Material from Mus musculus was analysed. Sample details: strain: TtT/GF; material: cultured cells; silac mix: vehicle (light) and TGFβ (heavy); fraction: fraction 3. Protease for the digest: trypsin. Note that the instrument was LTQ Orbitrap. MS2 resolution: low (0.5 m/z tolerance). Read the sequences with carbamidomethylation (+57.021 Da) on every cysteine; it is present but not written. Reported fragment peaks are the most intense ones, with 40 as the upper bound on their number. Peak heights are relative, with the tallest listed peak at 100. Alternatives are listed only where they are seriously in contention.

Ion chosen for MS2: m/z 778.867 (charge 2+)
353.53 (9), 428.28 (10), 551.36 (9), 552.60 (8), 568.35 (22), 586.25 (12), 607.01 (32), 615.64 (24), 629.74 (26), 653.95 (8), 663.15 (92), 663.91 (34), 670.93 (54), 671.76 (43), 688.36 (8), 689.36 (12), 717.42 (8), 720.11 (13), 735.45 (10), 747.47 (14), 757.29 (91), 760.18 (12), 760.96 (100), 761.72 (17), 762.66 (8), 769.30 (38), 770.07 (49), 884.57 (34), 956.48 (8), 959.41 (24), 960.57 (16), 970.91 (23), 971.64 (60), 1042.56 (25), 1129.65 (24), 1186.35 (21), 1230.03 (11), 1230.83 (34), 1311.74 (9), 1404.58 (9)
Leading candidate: YYTSASGDEMVSLK[+6.0201], 98%
Modifications: a heavy SILAC label on K14 | Elemental formula: C61[13C]6H103N15O25S | Calculated monoisotopic mass: 1555.7172 Da | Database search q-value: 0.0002 | Source protein: Heat shock protein HSP 90-alpha (Hsp90aa1, P07901) | Location: 466-479 | Organism: Mus musculus | Observed mass: 1555.719 Da | Residues whose order the peaks leave open: G7-V11, S12-L13
Fragment annotation: 353.53 = y3 | 428.28 = b3 | 568.35 = b5-H2O | 586.25 = b5 | 770.07 = precursor-H2O^2 | 884.57 = y8 | 956.48 = b9-H2O | 971.64 = y9 | 1042.56 = y10 | 1129.65 = y11 | 1230.83 = y12 | 1404.58 = b13